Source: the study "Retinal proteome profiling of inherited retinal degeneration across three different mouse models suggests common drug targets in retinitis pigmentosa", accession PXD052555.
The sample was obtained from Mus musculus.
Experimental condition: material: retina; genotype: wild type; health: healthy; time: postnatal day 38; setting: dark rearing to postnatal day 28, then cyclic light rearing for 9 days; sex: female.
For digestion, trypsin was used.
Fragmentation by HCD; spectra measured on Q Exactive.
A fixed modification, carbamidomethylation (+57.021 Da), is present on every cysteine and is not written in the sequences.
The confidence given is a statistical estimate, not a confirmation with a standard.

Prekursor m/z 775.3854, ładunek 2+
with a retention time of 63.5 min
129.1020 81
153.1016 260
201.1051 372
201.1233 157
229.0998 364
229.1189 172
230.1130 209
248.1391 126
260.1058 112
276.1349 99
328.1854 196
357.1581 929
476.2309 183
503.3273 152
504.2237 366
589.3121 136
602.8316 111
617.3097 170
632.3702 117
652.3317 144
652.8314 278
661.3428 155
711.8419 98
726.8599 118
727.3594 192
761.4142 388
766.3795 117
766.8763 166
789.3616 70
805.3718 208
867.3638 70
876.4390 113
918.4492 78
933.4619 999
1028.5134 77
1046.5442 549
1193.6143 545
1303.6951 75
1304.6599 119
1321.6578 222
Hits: {"PMQFLGDEETVRK": 0.99}
Share of listed intensity explained: 79% | From protein: Phosphoglycerate mutase 1 (Pgam1, Q9DBJ1) | Observed mass: 1548.756 Da | Order not shown by the fragments: T10-K13
Annotated peaks: 129.1020 y1-H2O, 201.1051 a2, 201.1233 internal TV, 229.0998 b2, 248.1391 internal QF-CO, 260.1058 internal MQ, 276.1349 internal QF, 357.1581 b3, 476.2309 a4, 503.3273 y4, 504.2237 b4, 589.3121 a5, 617.3097 b5, 632.3702 y5, 652.3317 y11-H2O++, 652.8314 y11-NH3++, 661.3428 y11++, 726.8599 y12++, 727.3594 y12++ 13C, 761.4142 y6, 766.3795 prec-H2O++, 766.8763 prec-NH3++, 789.3616 b7, 876.4390 y7, 933.4619 y8, 1046.5442 y9, 1193.6143 y10